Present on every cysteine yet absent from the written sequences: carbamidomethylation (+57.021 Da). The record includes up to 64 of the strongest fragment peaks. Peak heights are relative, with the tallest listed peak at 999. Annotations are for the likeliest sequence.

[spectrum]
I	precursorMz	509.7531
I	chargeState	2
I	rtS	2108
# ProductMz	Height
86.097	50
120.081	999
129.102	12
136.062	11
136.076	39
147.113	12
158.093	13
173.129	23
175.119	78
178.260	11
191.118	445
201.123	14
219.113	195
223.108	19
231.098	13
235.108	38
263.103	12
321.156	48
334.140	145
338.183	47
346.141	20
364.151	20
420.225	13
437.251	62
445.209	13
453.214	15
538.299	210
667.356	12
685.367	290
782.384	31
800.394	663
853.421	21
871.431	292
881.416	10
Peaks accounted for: 175.12 is y1 +R, 338.18 is y2 +Y, 437.25 is y3 +V, 538.30 is y4 +T, 685.37 is y5 +F, 800.39 is y6 +D, 871.43 is y7 +A, 219.11 is b2 +FA, 334.14 is b3 +D, 158.09 is y1-NH3, 321.16 is y2-NH3, 420.23 is y3-NH3, 667.36 is y5-H2O, 782.38 is y6-H2O, 853.42 is y7-H2O, 191.12 is a2, 173.13 is int(TV-CO), 201.12 is int(TV), 235.11 is int(DF-CO), 263.10 is int(DF), 346.14 is int(DFT-H2O), 364.15 is int(DFT), 120.08 is imm(F), 136.08 is imm(Y)
Assignment: FADFTVYR, probability 99%
PTMs: none
Elemental formula: C49H67N11O13
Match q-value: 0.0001
Organism: Homo sapiens
Precursor neutral mass: 1017.492 Da

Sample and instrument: The sample originates from Homo sapiens. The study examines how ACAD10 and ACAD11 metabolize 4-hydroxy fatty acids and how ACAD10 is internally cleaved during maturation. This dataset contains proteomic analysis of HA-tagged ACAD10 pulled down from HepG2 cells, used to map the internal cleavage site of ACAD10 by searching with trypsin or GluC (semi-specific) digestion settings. Cleaved with trypsin. These are HCD spectra acquired on Orbitrap Fusion Lumos.